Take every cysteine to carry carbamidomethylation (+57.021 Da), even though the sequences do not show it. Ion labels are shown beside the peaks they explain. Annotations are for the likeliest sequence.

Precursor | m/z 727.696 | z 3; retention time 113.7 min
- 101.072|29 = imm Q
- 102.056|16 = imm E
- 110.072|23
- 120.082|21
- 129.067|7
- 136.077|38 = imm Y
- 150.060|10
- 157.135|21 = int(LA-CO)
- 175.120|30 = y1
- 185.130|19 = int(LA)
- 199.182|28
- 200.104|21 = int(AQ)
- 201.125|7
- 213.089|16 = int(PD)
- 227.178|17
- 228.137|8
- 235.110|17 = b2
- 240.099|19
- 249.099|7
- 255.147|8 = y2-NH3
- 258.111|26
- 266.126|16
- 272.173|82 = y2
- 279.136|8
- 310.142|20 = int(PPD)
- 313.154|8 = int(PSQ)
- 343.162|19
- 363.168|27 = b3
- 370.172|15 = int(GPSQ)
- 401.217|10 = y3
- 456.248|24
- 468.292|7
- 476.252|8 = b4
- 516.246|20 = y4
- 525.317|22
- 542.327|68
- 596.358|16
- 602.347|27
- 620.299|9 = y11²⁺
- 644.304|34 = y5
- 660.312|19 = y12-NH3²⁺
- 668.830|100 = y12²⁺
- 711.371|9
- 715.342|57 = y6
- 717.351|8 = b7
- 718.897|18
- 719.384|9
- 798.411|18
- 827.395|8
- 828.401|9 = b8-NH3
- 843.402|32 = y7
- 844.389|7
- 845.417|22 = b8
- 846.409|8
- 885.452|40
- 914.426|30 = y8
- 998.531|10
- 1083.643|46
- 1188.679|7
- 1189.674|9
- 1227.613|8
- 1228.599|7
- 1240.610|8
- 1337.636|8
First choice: YAQLGPSQPPDLAQAQDEPR
Conf.: 99%
Modified residues: none; Chemical formula: C94H145N27O33; Monoisotopic mass: 2180.0498 Da; Source protein: Transcriptional activator protein Pur-alpha (PURA, Q00577); Location: 121-140; Neutral mass: 2180.066 Da; Order not shown by the fragments: Y1-A2, G5-S7, P10-L12

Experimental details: Source organism: Homo sapiens. Experimental condition: method: Q Exactive, LC-MS/MS. These are HCD spectra.